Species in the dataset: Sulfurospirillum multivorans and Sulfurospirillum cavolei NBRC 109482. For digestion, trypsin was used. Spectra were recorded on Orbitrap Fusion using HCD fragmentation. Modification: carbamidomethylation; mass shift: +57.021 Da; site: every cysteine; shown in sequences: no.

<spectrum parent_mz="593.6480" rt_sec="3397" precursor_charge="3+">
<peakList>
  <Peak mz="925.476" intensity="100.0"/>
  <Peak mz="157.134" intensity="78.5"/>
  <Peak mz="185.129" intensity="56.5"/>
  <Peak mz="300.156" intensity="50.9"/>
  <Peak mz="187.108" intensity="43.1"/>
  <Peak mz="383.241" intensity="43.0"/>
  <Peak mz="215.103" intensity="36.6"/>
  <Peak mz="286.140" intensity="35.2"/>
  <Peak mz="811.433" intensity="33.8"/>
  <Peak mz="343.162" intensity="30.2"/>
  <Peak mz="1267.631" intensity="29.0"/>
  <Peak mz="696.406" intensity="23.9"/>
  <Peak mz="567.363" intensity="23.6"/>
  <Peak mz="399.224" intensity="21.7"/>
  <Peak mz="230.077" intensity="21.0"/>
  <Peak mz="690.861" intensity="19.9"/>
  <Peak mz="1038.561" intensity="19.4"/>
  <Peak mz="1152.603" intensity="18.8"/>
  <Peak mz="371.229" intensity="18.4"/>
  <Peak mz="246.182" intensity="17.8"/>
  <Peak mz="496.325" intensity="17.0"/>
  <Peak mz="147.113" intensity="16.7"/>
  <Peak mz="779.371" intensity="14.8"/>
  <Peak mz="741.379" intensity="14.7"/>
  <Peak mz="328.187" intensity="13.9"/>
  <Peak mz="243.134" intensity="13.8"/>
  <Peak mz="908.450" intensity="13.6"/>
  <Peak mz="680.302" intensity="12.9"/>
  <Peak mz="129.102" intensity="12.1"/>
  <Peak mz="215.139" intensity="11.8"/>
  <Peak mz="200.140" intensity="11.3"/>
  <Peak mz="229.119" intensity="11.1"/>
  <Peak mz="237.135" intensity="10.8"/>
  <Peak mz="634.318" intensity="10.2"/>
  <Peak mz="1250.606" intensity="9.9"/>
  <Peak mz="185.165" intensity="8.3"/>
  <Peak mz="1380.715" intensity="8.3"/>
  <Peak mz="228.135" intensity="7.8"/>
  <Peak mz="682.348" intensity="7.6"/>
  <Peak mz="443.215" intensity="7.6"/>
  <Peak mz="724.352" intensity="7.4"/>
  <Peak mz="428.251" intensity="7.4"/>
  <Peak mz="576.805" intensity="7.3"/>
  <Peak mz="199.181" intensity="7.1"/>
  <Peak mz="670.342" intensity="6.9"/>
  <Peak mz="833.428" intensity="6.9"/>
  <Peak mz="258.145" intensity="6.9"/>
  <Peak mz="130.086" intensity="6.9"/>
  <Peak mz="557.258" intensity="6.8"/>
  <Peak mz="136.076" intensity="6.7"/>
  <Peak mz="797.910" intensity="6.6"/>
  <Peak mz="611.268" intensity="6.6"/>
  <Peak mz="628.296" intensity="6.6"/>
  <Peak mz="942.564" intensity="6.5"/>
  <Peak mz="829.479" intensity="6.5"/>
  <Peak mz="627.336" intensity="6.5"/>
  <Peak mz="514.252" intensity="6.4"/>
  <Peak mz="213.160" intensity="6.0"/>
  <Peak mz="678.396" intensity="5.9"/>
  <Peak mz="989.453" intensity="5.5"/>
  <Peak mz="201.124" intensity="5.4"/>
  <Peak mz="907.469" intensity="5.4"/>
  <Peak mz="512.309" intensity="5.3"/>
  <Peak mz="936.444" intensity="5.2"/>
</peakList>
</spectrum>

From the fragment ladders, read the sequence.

Neutral mass 1777.922 Da (precursor m/z 593.6480, 3+).

y series, C-terminal end first, starting from the mass of water plus a proton (19.018):
y1 147.113: +128.095 = K
y2 246.182: +99.069 = V
y3 383.241: +137.059 = H
y4 496.325: +113.084 = L/I
y5 567.363: +71.038 = A
y6 696.406: +129.043 = E
y7 811.433: +115.027 = D
y8 925.476: +114.043 = N
y9 1038.561: +113.085 = L/I
y10 1152.603: +114.042 = N
y11 1267.631: +115.028 = D
y12 1380.715: +113.084 = L/I
MH+ - last y ion: 398.21 = an unassigned stretch

The b series goes from the N-terminus, and its starting value is a proton (1.007):
b2 185.129: +184.122 = perhaps A + L/I (order unknown)
b3 300.156: +115.027 = D
b4 399.224: +99.068 = V
b5 512.309: +113.085 = L/I
b6 627.336: +115.027 = D
b7 741.379: +114.043 = N

So far the sequence reads <184.122>DVLDNLNDEALHVK, with masses in place of the unread parts. L stands for leucine or isoleucine, which have the same mass.

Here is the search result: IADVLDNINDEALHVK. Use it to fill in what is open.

IA accounts for the 184.122 gap (calc. 184.121).
The whole peptide comes to 1777.921 Da, against 1777.922 measured.

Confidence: almost certain
Annotation:
129.102: y1-H2O+
130.086: y1-NH3+
147.113: y1+
157.134: a2+
185.129: b2+
185.165: internal-VL-CO
187.108: internal-DV-CO
200.140: internal-NI-CO
201.124: internal-LD-CO
213.160: internal-VL
215.103: internal-DV
228.135: internal-NI
229.119: internal-LD
230.077: internal-DN
237.135: internal-HV
246.182: y2+
286.140: internal-ADV
300.156: b3+
328.187: internal-DVL
343.162: internal-LDN
371.229: a4+
383.241: y3+
399.224: b4+
443.215: internal-DVLD
496.325: y4+
512.309: b5+
567.363: y5+
576.805: y10++
627.336: b6+
634.318: y11++
678.396: y6-H2O+
682.348: y12-NH3++
690.861: y12++
696.406: y6+
724.352: b7-NH3+
741.379: b7+
797.910: y14++
811.433: y7+
833.428: y15++
907.469: y8-H2O+
908.450: y8-NH3+
925.476: y8+
1038.561: y9+
1152.603: y10+
1250.606: y11-NH3+
1267.631: y11+
1380.715: y12+